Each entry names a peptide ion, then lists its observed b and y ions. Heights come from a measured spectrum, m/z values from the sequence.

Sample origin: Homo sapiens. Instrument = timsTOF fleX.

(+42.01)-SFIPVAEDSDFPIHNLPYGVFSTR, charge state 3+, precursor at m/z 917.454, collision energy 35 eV
m_z = 277.12, height = 29, assignment = b2
m_z = 363.20, height = 28, assignment = y3
m_z = 390.20, height = 82, assignment = b3
m_z = 487.26, height = 24, assignment = b4
m_z = 510.27, height = 13, assignment = y4
m_z = 586.32, height = 18, assignment = b5
m_z = 657.36, height = 12, assignment = b6
m_z = 750.90, height = 35, assignment = y13^2
m_z = 786.40, height = 17, assignment = b7
m_z = 829.42, height = 12, assignment = y7
m_z = 912.94, height = 22, assignment = b16^2
m_z = 926.47, height = 29, assignment = y8
m_z = 982.98, height = 26, assignment = y17^2
m_z = 1047.50, height = 32, assignment = y18^2
m_z = 1083.02, height = 22, assignment = y19^2
m_z = 1103.49, height = 10, assignment = b10
m_z = 1132.55, height = 30, assignment = y20^2
m_z = 1153.60, height = 27, assignment = y10
m_z = 1181.08, height = 100, assignment = y21^2
m_z = 1238.10, height = 31, assignment = b22^2

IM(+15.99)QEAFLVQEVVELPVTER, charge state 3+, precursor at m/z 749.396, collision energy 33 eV
m_z = 471.77, height = 71, assignment = y8^2
m_z = 589.27, height = 44, assignment = b5
m_z = 601.33, height = 64, assignment = y5
m_z = 649.85, height = 78, assignment = y11^2
m_z = 714.41, height = 100, assignment = y6
m_z = 736.33, height = 73, assignment = b6
m_z = 843.46, height = 100, assignment = y7
m_z = 849.42, height = 51, assignment = b7
m_z = 942.53, height = 66, assignment = y8
m_z = 948.49, height = 64, assignment = b8
m_z = 1041.59, height = 35, assignment = y9
m_z = 1170.64, height = 10, assignment = y10
m_z = 1298.70, height = 28, assignment = y11

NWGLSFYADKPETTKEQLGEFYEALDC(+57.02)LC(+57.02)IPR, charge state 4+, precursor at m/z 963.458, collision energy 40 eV
m_z = 272.17, height = 92, assignment = y2
m_z = 385.26, height = 97, assignment = y3
m_z = 467.22, height = 100, assignment = y7^2
m_z = 545.29, height = 56, assignment = y4
m_z = 658.37, height = 50, assignment = y5
m_z = 705.33, height = 82, assignment = y11^2
m_z = 818.40, height = 41, assignment = y6
m_z = 928.44, height = 72, assignment = y15^2
m_z = 933.43, height = 53, assignment = y7
m_z = 934.45, height = 53, assignment = b16^2
m_z = 1046.51, height = 26, assignment = y8
m_z = 1117.55, height = 21, assignment = y9
m_z = 1148.05, height = 96, assignment = b20^2
m_z = 1182.56, height = 91, assignment = b10
m_z = 1221.58, height = 62, assignment = b21^2
m_z = 1222.09, height = 84, assignment = y20^2
m_z = 1246.59, height = 50, assignment = y10
m_z = 1303.12, height = 69, assignment = b22^2
m_z = 1367.64, height = 80, assignment = b23^2
m_z = 1403.16, height = 66, assignment = b24^2

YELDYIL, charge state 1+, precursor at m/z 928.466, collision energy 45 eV
m_z = 293.11, height = 23, assignment = b2
m_z = 406.20, height = 16, assignment = b3
m_z = 408.25, height = 18, assignment = y3
m_z = 521.22, height = 17, assignment = b4
m_z = 523.28, height = 19, assignment = y4
m_z = 636.36, height = 17, assignment = y5
m_z = 684.29, height = 100, assignment = b5
m_z = 797.37, height = 77, assignment = b6

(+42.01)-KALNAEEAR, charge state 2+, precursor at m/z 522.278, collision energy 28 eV
m_z = 246.16, height = 41, assignment = y2
m_z = 355.23, height = 44, assignment = b3
m_z = 375.20, height = 69, assignment = y3
m_z = 575.28, height = 41, assignment = y5
m_z = 669.36, height = 38, assignment = b6
m_z = 689.32, height = 79, assignment = y6
m_z = 798.40, height = 88, assignment = b7
m_z = 802.41, height = 46, assignment = y7
m_z = 873.44, height = 100, assignment = y8

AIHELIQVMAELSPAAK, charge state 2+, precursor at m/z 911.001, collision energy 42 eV
m_z = 322.19, height = 46, assignment = b3
m_z = 386.24, height = 55, assignment = y4
m_z = 451.23, height = 44, assignment = b4
m_z = 473.27, height = 100, assignment = y5
m_z = 564.31, height = 67, assignment = b5
m_z = 586.36, height = 39, assignment = y6
m_z = 677.40, height = 50, assignment = b6
m_z = 715.40, height = 58, assignment = y7
m_z = 786.44, height = 85, assignment = y8
m_z = 805.46, height = 42, assignment = b7
m_z = 904.53, height = 62, assignment = b8
m_z = 917.48, height = 37, assignment = y9
m_z = 1016.54, height = 7, assignment = y10
m_z = 1035.57, height = 38, assignment = b9
m_z = 1106.60, height = 19, assignment = b10
m_z = 1144.60, height = 47, assignment = y11
m_z = 1235.65, height = 33, assignment = b11
m_z = 1257.69, height = 36, assignment = y12
m_z = 1435.76, height = 22, assignment = b13
m_z = 1499.81, height = 33, assignment = y14

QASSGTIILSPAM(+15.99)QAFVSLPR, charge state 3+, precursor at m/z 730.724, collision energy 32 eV
m_z = 272.17, height = 45, assignment = y2
m_z = 385.26, height = 100, assignment = y3
m_z = 472.29, height = 26, assignment = y4
m_z = 532.24, height = 32, assignment = b6
m_z = 571.36, height = 27, assignment = y5
m_z = 616.83, height = 86, assignment = y11^2
m_z = 645.32, height = 53, assignment = b7
m_z = 660.34, height = 60, assignment = y12^2
m_z = 718.42, height = 89, assignment = y6
m_z = 758.40, height = 66, assignment = b8
m_z = 789.46, height = 29, assignment = y7
m_z = 871.49, height = 41, assignment = b9
m_z = 917.52, height = 30, assignment = y8
m_z = 958.52, height = 67, assignment = b10
m_z = 1232.65, height = 5, assignment = y11
m_z = 1319.68, height = 26, assignment = y12
m_z = 1432.76, height = 35, assignment = y13